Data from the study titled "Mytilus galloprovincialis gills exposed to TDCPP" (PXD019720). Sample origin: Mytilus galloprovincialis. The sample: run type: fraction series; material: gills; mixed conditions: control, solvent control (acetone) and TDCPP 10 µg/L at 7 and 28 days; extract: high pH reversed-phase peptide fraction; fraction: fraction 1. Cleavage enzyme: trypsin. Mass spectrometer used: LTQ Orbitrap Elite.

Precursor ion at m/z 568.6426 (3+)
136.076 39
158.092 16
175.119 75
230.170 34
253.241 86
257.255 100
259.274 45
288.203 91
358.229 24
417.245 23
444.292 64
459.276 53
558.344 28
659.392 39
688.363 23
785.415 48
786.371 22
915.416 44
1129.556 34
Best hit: [TMT6plex]-QTVTIEDRDELR
Confidence: confident, 99%
Mods: a TMT 6/10/11-plex tag on the N-terminus; Error: +0.4 ppm; Explained intensity: 54%; Protein's organism: Mytilus galloprovincialis
Fragment matches: y1-NH3 at 158.092, y1 at 175.119, whole tag at 230.170, y2 at 288.203, b1 at 358.229, y3 at 417.245, b2 at 459.276, b3 at 558.344, b4 at 659.392, y6-NH3 at 786.371, y7-NH3 at 915.416, y9-NH3 at 1129.556